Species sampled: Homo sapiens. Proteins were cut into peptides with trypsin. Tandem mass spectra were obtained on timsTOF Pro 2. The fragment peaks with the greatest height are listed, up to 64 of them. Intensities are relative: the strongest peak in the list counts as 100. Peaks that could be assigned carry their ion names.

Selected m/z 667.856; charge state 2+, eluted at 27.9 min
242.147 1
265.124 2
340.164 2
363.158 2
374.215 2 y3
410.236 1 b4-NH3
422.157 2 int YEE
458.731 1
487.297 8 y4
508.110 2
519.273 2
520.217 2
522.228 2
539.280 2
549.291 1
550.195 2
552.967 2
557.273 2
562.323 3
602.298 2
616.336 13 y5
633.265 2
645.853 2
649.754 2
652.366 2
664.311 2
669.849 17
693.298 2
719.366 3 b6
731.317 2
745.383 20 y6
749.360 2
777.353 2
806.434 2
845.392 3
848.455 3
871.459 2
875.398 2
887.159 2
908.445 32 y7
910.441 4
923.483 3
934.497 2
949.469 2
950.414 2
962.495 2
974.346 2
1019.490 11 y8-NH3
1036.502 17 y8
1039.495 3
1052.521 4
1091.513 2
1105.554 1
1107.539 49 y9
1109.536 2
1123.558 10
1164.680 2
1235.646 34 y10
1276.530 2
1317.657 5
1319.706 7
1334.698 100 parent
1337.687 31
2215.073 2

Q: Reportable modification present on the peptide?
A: The answer is no.

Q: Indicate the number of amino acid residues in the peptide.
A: Residue count: 11.

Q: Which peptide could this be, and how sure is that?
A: VKAQYEEIAQR (0.99)

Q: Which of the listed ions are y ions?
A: y3, y4, y5, y6, y7, y8, y9 and y10.